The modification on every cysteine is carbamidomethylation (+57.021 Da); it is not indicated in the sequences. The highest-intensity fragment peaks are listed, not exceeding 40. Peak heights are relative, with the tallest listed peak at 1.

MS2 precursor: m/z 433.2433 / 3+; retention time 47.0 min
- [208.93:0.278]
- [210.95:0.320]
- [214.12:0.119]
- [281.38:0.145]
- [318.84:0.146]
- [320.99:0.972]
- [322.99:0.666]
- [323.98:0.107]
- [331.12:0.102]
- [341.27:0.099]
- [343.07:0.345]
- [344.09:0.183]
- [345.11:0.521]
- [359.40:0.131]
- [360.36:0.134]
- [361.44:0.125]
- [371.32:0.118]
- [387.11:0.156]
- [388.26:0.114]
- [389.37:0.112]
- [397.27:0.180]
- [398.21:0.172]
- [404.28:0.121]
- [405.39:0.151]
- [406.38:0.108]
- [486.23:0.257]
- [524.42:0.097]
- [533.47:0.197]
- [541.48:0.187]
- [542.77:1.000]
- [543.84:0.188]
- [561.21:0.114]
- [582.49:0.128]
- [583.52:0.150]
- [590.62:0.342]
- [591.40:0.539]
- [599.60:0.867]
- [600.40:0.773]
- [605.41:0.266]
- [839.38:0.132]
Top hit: VNLK(+4.03)YDSWHK(+4.03)
ID confidence: secure
PTMs: a SILAC label on K4 and a SILAC label on K10 | Formula: C60H80[2H]8N16O16 | Calculated mass: 1296.7066 Da | Bonds covered: 5 of 9 | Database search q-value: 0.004 | From protein: Cytoplasmic dynein 1 heavy chain 1 (DYNC1H1, Q14204) | Organism: Homo sapiens | Neutral mass: 1296.708 Da | Residues the ladder does not order: Y5-D6, S7-K10
Peak assignments:
y4: 561.21
y4++: 281.38
y6: 839.38
y7++: 486.23
y8++: 542.77
y9++: 599.60
b2: 214.12
b6-H2O++: 360.36

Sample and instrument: organism=Homo sapiens. The study identifies interaction partners of the retromer-associated sorting nexin SNX3 in human cells to understand how SNX3-retromer sorts the Wnt chaperone Wntless. GFP, GFP-SNX3 and GFP-SNX12 expressing RPE-1 cells were SILAC-labelled, immunoisolated with GFP traps, pooled and analysed together in one multiplexed LC-MS/MS dataset. Digestion enzyme: trypsin. Spectra from LTQ Orbitrap Velos, fragmentation method CID. Fragment tolerance: 0.5 m/z.